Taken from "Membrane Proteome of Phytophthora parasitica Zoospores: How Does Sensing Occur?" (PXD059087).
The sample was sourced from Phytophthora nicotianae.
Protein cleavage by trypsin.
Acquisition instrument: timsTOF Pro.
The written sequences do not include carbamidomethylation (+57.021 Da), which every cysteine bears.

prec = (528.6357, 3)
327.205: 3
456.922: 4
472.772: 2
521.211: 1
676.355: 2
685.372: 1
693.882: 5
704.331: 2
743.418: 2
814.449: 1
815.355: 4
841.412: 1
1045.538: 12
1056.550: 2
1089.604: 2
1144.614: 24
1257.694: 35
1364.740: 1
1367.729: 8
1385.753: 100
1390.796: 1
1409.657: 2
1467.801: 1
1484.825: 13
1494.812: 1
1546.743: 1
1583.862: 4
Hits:
1) VVQIVTNREELQR | high
Modifications: none | Formula: C67H118N22O22 | Calculated mass: 1582.8791 Da | Share of listed intensity explained: 83% | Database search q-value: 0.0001 | Measured neutral mass: 1582.885 Da
Peak annotations:
  1045.538 y8
  1144.614 y9 +V
  1257.694 y10 +I
  1385.753 y11 +Q
  1484.825 y12 +V
  327.205 b3 +VVQ
  1367.729 y11-H2O
  1467.801 y12-NH3